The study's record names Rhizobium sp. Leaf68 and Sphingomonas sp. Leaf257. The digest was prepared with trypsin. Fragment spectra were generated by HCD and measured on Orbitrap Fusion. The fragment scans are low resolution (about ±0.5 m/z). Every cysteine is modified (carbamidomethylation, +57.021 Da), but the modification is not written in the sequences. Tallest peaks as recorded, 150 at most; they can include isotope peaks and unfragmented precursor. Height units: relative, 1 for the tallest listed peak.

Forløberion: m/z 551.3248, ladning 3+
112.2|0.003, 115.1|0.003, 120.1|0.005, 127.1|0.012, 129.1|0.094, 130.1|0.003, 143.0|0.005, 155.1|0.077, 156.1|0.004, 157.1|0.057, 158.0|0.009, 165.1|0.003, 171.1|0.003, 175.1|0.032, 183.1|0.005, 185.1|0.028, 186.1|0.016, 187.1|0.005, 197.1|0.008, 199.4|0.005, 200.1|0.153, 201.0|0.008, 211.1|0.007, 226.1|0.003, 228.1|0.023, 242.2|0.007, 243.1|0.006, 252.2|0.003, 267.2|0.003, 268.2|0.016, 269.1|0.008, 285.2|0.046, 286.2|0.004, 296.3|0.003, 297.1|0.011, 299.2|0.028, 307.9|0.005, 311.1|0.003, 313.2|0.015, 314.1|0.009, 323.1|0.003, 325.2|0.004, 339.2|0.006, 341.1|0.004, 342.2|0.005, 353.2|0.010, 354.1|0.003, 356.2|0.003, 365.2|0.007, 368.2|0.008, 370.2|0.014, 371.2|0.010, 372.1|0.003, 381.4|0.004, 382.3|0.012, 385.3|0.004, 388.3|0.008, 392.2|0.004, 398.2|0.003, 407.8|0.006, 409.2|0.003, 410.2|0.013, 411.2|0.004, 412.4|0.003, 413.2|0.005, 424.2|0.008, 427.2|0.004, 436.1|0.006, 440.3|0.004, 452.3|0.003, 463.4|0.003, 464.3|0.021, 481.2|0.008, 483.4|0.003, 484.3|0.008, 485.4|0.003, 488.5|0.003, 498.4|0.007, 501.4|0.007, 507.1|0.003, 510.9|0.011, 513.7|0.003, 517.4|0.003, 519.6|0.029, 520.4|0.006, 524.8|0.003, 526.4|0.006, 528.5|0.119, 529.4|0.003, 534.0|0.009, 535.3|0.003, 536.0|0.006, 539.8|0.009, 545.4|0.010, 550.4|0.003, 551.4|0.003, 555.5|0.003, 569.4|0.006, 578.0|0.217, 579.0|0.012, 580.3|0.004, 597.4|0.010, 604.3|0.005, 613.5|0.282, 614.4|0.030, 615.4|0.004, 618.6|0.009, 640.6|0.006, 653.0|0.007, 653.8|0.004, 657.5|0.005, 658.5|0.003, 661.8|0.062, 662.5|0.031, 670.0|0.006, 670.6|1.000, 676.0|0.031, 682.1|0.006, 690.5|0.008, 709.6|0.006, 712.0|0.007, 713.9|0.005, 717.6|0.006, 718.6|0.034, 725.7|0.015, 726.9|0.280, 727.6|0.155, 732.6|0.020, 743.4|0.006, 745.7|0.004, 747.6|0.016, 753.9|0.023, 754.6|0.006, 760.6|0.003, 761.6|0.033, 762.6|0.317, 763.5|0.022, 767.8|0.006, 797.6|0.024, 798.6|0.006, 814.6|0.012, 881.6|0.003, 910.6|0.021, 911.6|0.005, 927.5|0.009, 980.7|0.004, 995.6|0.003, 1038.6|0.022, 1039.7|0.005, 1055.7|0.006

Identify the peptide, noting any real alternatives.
{"GAALNAVQIAELLGRR": "99%"}

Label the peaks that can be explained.
  129.1 b2
  175.1 y1
  200.1 b3
  285.2 a4
  464.3 y8²⁺
  528.5 y9²⁺
  578.0 y10²⁺
  613.5 y11²⁺
  670.6 y12²⁺
  726.9 y13²⁺
  762.6 y14²⁺
  797.6 y7-NH3
  798.6 y7-NH3 isotope
  910.6 y8-NH3
  911.6 y8-NH3 isotope
  1038.6 b11
  1039.7 b11 isotope

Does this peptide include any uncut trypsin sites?
Missed cleavages: 1; C-terminal to R15.